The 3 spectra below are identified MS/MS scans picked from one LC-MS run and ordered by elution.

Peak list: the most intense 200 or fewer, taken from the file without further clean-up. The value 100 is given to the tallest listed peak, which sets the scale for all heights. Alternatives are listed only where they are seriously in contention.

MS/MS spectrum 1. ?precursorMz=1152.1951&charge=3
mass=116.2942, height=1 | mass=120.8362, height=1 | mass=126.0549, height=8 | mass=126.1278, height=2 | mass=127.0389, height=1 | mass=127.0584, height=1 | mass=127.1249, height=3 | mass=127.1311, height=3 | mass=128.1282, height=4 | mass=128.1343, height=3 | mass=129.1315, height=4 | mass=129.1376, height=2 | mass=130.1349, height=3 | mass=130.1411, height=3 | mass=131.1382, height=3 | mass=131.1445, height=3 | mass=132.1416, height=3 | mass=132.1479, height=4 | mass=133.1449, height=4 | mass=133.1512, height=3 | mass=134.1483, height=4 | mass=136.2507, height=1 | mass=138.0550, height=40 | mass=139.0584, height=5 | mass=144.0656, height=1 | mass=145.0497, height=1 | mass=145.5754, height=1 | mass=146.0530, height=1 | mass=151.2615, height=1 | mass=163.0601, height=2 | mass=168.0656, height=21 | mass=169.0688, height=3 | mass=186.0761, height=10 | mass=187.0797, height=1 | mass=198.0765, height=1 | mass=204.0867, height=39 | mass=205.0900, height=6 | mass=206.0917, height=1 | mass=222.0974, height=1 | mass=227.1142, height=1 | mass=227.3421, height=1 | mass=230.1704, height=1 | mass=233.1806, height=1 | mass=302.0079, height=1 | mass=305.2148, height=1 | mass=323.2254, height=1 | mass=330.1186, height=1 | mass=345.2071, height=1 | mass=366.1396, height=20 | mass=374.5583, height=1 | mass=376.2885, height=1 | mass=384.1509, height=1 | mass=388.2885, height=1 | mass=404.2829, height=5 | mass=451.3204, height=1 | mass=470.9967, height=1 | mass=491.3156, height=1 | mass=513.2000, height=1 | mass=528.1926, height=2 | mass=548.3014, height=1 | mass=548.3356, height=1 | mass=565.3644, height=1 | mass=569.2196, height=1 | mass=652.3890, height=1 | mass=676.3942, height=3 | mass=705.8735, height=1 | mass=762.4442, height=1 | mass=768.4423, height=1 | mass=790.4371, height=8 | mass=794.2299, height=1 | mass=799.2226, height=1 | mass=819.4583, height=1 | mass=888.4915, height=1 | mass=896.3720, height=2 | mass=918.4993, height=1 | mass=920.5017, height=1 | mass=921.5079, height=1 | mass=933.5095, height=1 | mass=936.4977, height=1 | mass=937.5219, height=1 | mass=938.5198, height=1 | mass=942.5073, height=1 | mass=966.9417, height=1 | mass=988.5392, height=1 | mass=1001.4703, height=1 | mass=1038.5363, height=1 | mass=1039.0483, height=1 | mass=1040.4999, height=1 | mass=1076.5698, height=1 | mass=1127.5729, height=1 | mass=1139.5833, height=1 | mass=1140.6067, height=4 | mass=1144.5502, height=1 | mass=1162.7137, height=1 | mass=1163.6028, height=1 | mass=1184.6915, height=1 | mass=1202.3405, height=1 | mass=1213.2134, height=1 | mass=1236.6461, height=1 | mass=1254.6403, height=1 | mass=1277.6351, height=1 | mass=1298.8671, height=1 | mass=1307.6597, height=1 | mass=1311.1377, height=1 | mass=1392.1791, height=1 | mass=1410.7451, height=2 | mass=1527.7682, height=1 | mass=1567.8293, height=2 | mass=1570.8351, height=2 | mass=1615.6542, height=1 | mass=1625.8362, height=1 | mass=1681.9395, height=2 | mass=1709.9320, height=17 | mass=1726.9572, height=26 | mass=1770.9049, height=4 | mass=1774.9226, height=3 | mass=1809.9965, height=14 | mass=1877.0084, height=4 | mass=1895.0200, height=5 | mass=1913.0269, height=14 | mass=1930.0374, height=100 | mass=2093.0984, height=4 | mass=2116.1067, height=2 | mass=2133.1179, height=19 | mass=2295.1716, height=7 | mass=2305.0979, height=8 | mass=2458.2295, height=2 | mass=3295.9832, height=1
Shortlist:
* (+304.21)-VSGQNPTSSNK(+304.21) with an N-glycan of about 1728 Da, composition not settled, highly likely
Annotated peaks: 126.1278 is reporter ion; 127.1249 is reporter ion; 127.1311 is reporter ion; 128.1282 is reporter ion; 128.1343 is reporter ion; 129.1315 is reporter ion; 129.1376 is reporter ion; 130.1349 is reporter ion; 130.1411 is reporter ion; 131.1382 is reporter ion; 131.1445 is reporter ion; 132.1416 is reporter ion; 132.1479 is reporter ion; 133.1449 is reporter ion; 133.1512 is reporter ion; 134.1483 is reporter ion; 138.0550 is HexNAc fragment; 139.0584 is HexNAc fragment M+1; 144.0656 is HexNAc fragment; 168.0656 is HexNAc-2H2O; 169.0688 is HexNAc-2H2O M+1; 186.0761 is HexNAc-H2O; 187.0797 is HexNAc-H2O M+1; 204.0867 is HexNAc; 205.0900 is HexNAc M+1; 206.0917 is HexNAc M+2; 305.2148 is cleaved tag; 366.1396 is HexHexNAc; 404.2829 is b1; 451.3204 is y1; 528.1926 is Hex2HexNAc; 676.3942 is b4; 762.4442 is a5; 790.4371 is b5; 937.5219 is y6; 938.5198 is y6 M+1; 988.5392 is b7; 1726.9572 is Y0; 1930.0374 is Y1; 2133.1179 is Y2; 2295.1716 is Y3

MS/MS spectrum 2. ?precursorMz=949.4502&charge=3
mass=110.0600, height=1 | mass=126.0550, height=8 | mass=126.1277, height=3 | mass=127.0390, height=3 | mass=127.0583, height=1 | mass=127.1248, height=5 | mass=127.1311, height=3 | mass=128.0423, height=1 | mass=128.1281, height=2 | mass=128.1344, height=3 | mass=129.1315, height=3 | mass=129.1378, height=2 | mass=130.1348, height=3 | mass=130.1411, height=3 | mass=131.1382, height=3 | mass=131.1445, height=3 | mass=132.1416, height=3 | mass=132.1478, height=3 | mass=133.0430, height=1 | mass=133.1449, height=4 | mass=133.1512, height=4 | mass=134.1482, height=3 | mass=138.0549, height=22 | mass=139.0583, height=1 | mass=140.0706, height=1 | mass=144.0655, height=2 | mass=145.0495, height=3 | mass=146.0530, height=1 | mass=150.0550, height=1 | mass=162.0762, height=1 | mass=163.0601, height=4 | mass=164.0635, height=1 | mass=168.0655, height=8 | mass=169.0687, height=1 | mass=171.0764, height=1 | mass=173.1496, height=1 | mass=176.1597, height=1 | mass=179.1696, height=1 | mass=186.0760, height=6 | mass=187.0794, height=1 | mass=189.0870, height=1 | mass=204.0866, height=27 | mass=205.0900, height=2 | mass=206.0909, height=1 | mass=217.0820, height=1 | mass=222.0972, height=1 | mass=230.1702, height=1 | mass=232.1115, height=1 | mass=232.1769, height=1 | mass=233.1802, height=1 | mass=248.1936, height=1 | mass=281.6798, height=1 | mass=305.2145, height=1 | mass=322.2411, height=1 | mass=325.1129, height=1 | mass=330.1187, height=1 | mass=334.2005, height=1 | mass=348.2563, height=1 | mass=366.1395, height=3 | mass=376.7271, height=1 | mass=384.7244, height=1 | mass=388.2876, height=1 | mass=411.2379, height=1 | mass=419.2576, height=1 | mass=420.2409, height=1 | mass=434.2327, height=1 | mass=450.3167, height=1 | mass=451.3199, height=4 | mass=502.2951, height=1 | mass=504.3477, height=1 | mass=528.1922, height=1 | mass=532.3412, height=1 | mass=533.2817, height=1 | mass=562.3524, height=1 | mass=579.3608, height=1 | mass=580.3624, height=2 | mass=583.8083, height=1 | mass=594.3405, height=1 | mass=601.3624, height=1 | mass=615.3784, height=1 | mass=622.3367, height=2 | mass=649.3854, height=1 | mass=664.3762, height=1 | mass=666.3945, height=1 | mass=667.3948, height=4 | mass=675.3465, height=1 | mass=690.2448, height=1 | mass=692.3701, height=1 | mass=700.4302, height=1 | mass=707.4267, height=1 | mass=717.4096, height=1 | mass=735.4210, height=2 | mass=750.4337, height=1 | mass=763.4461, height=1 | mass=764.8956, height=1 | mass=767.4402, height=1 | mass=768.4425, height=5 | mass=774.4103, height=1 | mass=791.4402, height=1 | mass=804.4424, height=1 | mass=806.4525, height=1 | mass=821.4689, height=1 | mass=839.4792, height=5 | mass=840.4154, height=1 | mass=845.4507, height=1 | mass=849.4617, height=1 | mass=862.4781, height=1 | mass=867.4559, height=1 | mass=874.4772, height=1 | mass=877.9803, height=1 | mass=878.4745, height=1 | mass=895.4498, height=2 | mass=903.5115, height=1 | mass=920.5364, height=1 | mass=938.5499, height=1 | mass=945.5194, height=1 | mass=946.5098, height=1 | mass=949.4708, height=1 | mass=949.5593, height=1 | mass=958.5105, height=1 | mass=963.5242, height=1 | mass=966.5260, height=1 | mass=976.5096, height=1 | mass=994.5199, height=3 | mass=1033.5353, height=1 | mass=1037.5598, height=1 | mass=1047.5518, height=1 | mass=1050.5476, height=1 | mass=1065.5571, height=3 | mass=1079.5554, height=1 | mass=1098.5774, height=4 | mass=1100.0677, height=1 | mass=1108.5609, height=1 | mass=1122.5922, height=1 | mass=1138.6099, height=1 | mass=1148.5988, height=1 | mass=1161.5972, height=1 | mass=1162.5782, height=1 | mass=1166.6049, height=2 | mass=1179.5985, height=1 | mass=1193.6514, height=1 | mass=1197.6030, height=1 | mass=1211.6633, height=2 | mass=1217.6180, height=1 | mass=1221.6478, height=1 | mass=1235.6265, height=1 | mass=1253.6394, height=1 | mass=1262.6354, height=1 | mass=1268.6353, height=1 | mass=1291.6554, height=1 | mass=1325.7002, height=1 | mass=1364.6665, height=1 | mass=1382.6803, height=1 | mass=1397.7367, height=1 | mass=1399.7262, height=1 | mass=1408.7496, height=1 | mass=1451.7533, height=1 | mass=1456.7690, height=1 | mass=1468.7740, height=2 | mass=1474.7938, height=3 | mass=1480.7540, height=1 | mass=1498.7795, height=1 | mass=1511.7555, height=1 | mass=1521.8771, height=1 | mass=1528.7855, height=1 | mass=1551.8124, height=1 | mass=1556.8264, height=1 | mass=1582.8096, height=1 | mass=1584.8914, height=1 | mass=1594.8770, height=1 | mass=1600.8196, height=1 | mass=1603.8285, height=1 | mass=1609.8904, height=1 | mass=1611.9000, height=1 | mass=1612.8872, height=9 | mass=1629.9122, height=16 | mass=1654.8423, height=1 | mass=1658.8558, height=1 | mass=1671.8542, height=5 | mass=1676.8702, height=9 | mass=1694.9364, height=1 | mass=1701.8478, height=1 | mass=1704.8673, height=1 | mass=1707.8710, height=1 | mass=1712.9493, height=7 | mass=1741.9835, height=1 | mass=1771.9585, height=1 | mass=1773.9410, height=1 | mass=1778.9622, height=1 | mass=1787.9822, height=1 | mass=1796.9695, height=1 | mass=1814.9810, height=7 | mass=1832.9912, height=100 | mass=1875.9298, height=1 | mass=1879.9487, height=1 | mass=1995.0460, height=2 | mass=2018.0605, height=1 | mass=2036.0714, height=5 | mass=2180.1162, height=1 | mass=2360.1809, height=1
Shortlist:
* (+304.21)-N(+1216.42)IC(+57.02)VATSEK(+304.21), highly likely
Elemental formula: C103[13C]14H198N16[15N]4O57S
Annotated peaks: 126.1277 is reporter ion; 127.1248 is reporter ion; 127.1311 is reporter ion; 128.1281 is reporter ion; 128.1344 is reporter ion; 129.1315 is reporter ion; 129.1378 is reporter ion; 130.1348 is reporter ion; 130.1411 is reporter ion; 131.1382 is reporter ion; 131.1445 is reporter ion; 132.1416 is reporter ion; 132.1478 is reporter ion; 133.0430 is immonium C(cam); 133.1449 is reporter ion; 133.1512 is reporter ion; 134.1482 is reporter ion; 138.0549 is HexNAc fragment; 139.0583 is HexNAc fragment M+1; 144.0655 is HexNAc fragment; 168.0655 is HexNAc-2H2O; 169.0687 is HexNAc-2H2O M+1; 171.0764 is int. TS-H2O; 186.0760 is HexNAc-H2O; 187.0794 is HexNAc-H2O M+1; 189.0870 is int. TS; 204.0866 is HexNAc; 205.0900 is HexNAc M+1; 206.0909 is HexNAc M+2; 217.0820 is int. SE; 305.2145 is cleaved tag; 366.1395 is HexHexNAc; 451.3199 is y1; 562.3524 is y2-H2O; 580.3624 is y2; 649.3854 is y3-H2O; 667.3948 is y3; 750.4337 is y4-H2O; 768.4425 is y4; 839.4792 is y5; 938.5499 is y6; 1098.5774 is y7; 1211.6633 is y8; 1629.9122 is Y0; 1832.9912 is Y1; 2036.0714 is Y2

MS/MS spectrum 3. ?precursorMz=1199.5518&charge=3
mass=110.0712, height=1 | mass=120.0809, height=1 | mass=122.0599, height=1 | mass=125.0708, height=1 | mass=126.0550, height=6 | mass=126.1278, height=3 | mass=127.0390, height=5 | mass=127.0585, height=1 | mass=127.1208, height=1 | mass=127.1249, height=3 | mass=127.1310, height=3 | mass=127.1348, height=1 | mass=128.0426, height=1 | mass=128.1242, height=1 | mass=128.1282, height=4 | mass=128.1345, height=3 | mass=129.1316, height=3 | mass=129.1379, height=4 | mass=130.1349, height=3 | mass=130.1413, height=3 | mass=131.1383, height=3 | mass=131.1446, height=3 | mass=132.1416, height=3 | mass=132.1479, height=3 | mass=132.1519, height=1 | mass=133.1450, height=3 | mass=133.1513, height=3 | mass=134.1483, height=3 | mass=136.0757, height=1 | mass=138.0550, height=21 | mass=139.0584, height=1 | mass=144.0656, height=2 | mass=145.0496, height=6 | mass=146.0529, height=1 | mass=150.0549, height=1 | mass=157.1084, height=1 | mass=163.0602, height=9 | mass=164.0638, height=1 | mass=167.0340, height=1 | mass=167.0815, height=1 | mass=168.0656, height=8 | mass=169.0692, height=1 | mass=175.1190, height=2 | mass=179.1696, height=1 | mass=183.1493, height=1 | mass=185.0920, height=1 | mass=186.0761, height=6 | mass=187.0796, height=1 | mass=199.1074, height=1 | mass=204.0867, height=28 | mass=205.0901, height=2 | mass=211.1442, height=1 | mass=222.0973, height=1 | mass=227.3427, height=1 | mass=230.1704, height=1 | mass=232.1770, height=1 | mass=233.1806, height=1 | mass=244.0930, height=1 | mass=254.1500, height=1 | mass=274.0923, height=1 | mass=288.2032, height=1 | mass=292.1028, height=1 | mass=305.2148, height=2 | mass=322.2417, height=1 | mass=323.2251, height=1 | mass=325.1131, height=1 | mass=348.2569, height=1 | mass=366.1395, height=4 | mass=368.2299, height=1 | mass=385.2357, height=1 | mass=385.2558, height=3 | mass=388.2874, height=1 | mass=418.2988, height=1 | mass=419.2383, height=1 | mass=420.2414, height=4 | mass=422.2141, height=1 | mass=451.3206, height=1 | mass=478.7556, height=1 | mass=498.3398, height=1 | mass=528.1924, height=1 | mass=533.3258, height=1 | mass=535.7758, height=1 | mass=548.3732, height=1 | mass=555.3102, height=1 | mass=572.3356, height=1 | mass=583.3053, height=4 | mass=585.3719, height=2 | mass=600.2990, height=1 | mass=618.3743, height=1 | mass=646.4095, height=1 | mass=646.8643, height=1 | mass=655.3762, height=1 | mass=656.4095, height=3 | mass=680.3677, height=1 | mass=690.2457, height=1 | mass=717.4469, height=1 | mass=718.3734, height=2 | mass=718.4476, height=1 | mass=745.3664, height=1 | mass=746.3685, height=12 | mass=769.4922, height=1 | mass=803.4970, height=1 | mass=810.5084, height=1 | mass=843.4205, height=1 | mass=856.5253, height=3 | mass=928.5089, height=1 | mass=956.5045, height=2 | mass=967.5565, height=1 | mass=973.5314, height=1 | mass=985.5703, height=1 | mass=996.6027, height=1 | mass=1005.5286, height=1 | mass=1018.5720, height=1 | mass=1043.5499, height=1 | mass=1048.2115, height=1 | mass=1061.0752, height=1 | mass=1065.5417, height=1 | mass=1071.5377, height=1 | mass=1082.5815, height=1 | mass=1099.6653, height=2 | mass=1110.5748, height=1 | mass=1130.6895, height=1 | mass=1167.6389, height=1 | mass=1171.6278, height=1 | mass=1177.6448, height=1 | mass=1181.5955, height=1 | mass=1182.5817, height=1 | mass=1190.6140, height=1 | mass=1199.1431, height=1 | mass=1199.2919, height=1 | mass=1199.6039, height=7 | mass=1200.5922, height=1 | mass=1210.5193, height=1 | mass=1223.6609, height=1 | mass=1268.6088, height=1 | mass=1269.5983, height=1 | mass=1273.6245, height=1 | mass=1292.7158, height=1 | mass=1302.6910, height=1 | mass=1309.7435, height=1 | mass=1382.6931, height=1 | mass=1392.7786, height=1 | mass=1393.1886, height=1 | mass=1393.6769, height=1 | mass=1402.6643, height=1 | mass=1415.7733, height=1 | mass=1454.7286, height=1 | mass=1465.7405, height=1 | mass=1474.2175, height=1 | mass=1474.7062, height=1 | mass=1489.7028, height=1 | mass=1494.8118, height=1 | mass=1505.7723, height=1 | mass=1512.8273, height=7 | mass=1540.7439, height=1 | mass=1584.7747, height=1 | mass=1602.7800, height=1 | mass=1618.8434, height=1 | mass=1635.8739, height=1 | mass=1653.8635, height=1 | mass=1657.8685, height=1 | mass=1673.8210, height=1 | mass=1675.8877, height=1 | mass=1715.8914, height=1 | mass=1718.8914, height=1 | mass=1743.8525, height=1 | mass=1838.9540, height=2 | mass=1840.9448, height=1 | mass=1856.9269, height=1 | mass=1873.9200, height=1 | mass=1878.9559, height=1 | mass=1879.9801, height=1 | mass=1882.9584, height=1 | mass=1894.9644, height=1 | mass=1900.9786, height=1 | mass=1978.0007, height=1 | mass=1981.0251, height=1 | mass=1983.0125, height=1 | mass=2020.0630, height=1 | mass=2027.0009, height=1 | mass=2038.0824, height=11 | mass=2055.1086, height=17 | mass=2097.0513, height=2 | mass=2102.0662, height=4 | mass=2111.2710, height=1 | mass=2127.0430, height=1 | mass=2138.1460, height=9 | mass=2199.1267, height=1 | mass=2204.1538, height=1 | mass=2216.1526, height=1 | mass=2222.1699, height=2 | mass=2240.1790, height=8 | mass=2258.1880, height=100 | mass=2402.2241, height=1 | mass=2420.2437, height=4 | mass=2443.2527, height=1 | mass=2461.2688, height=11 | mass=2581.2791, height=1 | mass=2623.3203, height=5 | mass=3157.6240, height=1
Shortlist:
* (+304.21)-DYYPIN(+1540.53)ESLASLPLR with an M+1 precursor, highly likely
Elemental formula: C146[13C]7H244N22[15N]2O73
Annotated peaks: 126.1278 is reporter ion; 127.1208 is reporter ion; 127.1249 is reporter ion; 127.1310 is reporter ion; 127.1348 is reporter ion; 128.1242 is reporter ion; 128.1282 is reporter ion; 128.1345 is reporter ion; 129.1316 is reporter ion; 129.1379 is reporter ion; 130.1349 is reporter ion; 130.1413 is reporter ion; 131.1383 is reporter ion; 131.1446 is reporter ion; 132.1416 is reporter ion; 132.1479 is reporter ion; 132.1519 is reporter ion; 133.1450 is reporter ion; 133.1513 is reporter ion; 134.1483 is reporter ion; 138.0550 is HexNAc fragment; 139.0584 is HexNAc fragment M+1; 144.0656 is HexNAc fragment; 157.1084 is y1-H2O; 168.0656 is HexNAc-2H2O; 169.0692 is HexNAc-2H2O M+1; 175.1190 is y1; 183.1493 is int. PI-CO; 186.0761 is HexNAc-H2O; 187.0796 is HexNAc-H2O M+1; 204.0867 is HexNAc; 205.0901 is HexNAc M+1; 211.1442 is int. PI; 244.0930 is int. NE; 305.2148 is cleaved tag; 366.1395 is HexHexNAc; 385.2558 is y3; 420.2414 is b1; 498.3398 is y4; 583.3053 is b2; 585.3719 is y5; 656.4095 is y6; 718.3734 is a3; 746.3685 is b3; 769.4922 is y7; 856.5253 is y8; 928.5089 is a5; 956.5045 is b5; 985.5703 is y9; 2055.1086 is Y0; 2258.1880 is Y1; 2461.2688 is Y2; 2623.3203 is Y3

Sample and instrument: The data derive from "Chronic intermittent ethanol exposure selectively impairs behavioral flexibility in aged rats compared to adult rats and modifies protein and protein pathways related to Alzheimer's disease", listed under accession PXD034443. Species sampled: Rattus norvegicus. Sample conditions: material: hippocampus; time: young adult (8 weeks old at start); tmt mix: ethanol gavage and water gavage rats; fraction: 1. Cleavage enzyme: trypsin. Run on Q Exactive HF.